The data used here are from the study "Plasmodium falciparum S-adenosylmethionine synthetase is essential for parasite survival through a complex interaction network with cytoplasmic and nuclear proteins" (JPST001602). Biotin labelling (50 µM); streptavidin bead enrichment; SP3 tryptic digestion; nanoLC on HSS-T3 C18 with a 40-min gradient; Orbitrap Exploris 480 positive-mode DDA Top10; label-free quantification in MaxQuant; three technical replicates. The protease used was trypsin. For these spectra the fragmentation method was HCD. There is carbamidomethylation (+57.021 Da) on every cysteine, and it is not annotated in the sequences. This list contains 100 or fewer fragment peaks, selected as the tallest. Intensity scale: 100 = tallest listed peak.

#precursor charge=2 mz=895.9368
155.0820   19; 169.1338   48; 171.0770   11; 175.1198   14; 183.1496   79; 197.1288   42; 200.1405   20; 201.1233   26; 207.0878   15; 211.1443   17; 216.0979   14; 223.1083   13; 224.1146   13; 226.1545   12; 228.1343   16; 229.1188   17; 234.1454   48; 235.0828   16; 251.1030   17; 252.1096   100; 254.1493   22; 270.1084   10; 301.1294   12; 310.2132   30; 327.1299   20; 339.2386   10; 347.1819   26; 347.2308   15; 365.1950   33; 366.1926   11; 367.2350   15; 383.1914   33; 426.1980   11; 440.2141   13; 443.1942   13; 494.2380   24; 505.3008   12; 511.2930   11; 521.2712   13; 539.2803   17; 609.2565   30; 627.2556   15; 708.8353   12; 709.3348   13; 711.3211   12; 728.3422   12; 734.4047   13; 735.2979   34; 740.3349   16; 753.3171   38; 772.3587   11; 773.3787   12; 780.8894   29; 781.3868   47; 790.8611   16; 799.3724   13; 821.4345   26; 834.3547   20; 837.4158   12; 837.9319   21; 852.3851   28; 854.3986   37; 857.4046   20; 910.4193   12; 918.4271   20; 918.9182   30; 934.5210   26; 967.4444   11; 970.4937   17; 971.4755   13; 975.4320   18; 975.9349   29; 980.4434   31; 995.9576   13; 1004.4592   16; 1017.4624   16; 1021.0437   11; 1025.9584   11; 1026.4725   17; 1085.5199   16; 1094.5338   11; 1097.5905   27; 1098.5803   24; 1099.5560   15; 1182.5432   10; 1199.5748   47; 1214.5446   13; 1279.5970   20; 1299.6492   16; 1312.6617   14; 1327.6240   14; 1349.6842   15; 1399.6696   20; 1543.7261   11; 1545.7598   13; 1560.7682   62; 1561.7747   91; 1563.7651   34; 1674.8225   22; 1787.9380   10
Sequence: EVYSINDINEYYIR (probable, 90%)
Molecular formula: C81H119N19O27
Precursor mass error: +3.8 ppm
Precursor neutral mass: 1789.859 Da
Order taken from the database: E1-V2, N9-I13
Ions assigned:
y1	175.1198
a2	201.1233
b2	229.1188
y12-NH3 2+	773.3787
y6	857.4046
y7	970.4937
y8	1085.5199
y9-NH3	1182.5432
y9	1199.5748
y10	1312.6617
y11	1399.6696